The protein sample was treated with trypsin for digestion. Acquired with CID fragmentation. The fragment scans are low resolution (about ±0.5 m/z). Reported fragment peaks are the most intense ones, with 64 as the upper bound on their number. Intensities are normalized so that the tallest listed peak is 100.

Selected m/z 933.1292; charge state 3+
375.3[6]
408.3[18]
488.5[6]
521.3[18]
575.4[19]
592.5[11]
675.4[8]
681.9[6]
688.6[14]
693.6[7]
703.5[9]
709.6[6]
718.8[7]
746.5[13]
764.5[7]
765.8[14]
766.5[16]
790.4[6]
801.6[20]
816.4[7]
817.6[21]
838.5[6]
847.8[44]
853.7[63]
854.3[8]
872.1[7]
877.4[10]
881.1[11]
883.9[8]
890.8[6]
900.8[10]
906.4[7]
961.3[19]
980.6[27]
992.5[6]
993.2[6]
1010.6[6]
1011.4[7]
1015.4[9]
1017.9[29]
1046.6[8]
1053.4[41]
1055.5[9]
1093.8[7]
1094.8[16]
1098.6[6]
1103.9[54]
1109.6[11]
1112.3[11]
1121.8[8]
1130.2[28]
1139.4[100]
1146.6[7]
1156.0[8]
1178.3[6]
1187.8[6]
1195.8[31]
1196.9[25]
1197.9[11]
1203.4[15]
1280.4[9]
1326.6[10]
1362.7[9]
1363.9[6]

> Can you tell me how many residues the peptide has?
Number of residues: 26.

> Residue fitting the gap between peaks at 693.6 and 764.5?
Gap 70.9: alanine (A), residue mass 71.0.

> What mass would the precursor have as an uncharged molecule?
2796.366 Da, calculated as (m/z − 1.00728) × 3.

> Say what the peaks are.
y(3) (375.3) | b(4) (408.3) | y(4) (488.5) | b(5) (521.3) | y(5) (575.4) | b(6) (592.5) | b(7)-H2O (675.4) | b(13)^2 (681.9) | y(6) (688.6) | b(7) (693.6) | y(13)-H2O^2 (709.6) | b(8)-H2O (746.5) | b(8) (764.5) | b(15)^2 (765.8) | b(16)^2 (801.6) | y(7) (817.6) | y(24)^3 (853.7) | y(16)-H2O^2 (872.1) | y(16)^2 (881.1) | b(18)-H2O^2 (900.8) | y(17)^2 (961.3) | y(8) (980.6) | y(18)^2 (1017.9) | b(20)-H2O^2 (1046.6) | y(19)^2 (1053.4) | b(20)^2 (1055.5) | y(20)-H2O^2 (1094.8) | y(20)^2 (1103.9) | y(9) (1109.6) | b(21)^2 (1112.3) | y(21)-H2O^2 (1130.2) | y(21)^2 (1139.4) | y(22)^2 (1195.8) | b(23)-H2O^2 (1203.4) | b(25)^2 (1326.6) | b(13) (1362.7) | b(13) isotope (1363.9)

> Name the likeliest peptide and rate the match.
[Gln->pyro-Glu]-QQPALATALC[Carbamidomethyl]SHTPAASEYELSLDLK [0.99]

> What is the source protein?
IQ motif and SEC7 domain-containing protein 3 (Iqsec3, Q3TES0, Mus musculus), residues 270 to 295; it is shared, with other genes numbering 1.

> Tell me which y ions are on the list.
y3, y4, y5, y6, y7, y8, y9, y16, y17, y18, y19, y20, y21, y22 and y24.